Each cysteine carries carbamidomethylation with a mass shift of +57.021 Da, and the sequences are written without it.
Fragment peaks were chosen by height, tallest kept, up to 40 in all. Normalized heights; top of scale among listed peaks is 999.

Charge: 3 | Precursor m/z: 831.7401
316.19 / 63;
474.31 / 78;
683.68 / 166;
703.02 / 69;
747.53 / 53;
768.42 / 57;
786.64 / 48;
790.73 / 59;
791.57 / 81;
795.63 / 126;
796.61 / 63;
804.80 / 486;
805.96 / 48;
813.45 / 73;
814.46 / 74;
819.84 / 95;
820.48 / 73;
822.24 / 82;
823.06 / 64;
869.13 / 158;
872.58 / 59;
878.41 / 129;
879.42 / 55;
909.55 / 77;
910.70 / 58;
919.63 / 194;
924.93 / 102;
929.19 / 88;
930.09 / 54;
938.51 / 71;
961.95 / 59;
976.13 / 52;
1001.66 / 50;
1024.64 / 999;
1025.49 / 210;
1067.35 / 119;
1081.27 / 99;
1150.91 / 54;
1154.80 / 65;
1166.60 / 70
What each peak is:
474.31  y4
703.02  y12++
795.63  y14++
869.13  y15++
919.63  y16++
976.13  y17++
1024.64  y18++
683.68  y18+++
1081.27  y19++
1154.80  y20++
768.42  b14++
316.19  b3-NH3
1001.66  b18-H2O++
Peptide call: QGM[Oxidation]LPLTFANPADYDKIQPSDR
Reliability: 90%
Modified residues: oxidation on M3 | Formula: C109H169N29O36S | Theoretical neutral mass: 2492.2006 Da | Backbone bonds with an ion: 10 of 21 | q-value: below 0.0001

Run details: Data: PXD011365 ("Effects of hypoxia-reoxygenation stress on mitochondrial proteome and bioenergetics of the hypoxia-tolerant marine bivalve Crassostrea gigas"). organism=Magallana gigas. Sample details: material: gill mitochondria; extract: phosphoprotein-enriched mitochondrial proteins. Proteins were subjected to digestion with trypsin. The fragment scans are low resolution (about ±0.5 m/z).